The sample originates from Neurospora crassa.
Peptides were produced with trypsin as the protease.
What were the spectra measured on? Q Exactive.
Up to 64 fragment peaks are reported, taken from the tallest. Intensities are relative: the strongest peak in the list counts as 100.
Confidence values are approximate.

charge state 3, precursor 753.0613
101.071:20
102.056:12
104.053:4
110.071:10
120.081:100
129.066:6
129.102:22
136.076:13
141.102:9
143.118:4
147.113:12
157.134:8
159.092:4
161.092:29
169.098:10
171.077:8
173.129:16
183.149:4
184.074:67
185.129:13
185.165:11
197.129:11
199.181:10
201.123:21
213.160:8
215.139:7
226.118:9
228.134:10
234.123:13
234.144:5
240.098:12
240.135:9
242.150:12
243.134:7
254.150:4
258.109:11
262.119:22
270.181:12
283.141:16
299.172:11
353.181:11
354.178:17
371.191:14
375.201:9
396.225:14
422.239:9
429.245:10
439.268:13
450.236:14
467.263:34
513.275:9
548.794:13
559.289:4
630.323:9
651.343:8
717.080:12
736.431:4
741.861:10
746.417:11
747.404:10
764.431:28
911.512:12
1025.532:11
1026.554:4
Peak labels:
101.07: immonium Q
102.06: immonium E
120.08: immonium F
141.10: a2
161.09: y2
169.10: b2
240.14: b3
283.14: internal PAN
299.17: internal ANL
353.18: internal IEQ-H2O
354.18: b4
371.19: internal IEQ
375.20: internal IFN
396.23: internal PANL
439.27: a5
450.24: b5-NH3
467.26: b5
559.29: internal PSIFN
630.32: internal PSIFNA
651.34: b7
746.42: b8-H2O
747.40: b8-NH3
764.43: b8
911.51: b9
1025.53: b10
What it could be: {"APANLPSIFNATSTDIEQLLAA": "90%"}
Formula: C100H161N25O34 | Theoretical neutral mass: 2256.1638 Da | Precursor error: -0.8 ppm | Bond coverage: 9 of 21 | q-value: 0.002 | Organism: Neurospora crassa | Measured neutral mass: 2256.162 Da